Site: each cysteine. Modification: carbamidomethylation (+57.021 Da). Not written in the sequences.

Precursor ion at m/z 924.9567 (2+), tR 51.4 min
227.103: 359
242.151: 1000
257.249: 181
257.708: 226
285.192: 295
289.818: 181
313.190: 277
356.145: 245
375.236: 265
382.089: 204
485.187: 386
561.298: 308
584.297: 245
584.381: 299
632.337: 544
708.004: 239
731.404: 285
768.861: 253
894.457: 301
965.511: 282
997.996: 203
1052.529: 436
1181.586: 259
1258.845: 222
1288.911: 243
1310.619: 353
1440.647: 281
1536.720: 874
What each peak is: 375.236 y2 +K[Lactyl]R, 561.298 y4 +GE, 632.337 y5 +A, 731.404 y6 +V, 894.457 y7 +Y, 965.511 y8 +A, 1052.529 y9 +S, 1181.586 y10 +E, 1310.619 y11 +E, 1536.720 y13 +PE, 768.861 y13²⁺, 242.151 b3 +LGA, 313.190 b4 +A, 285.192 a4, 227.103 int PE, 356.145 int PEE, 485.187 int PEEE
Peptide call: LGAAPEEESAYVAGEK[Lactyl]R (confidence 90%)
Monoisotopic mass: 1847.8901 Da
Error: +4.7 ppm
Intensity explained: 73%
Bond coverage: 11 of 16
Observed mass: 1847.899 Da
Order not fixed by the main ion series: L1-A3, P5-E6, G14-E15, K16-R17

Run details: The sample derives from Homo sapiens. Recorded for this sample: strain: HepG2; material: cells; health: hepatoblastoma; genotype: wild type; extract: lysine lactylation peptide enrichment (pan anti-Kla). The protease here was trypsin. Run on Q Exactive HF, fragmented with HCD.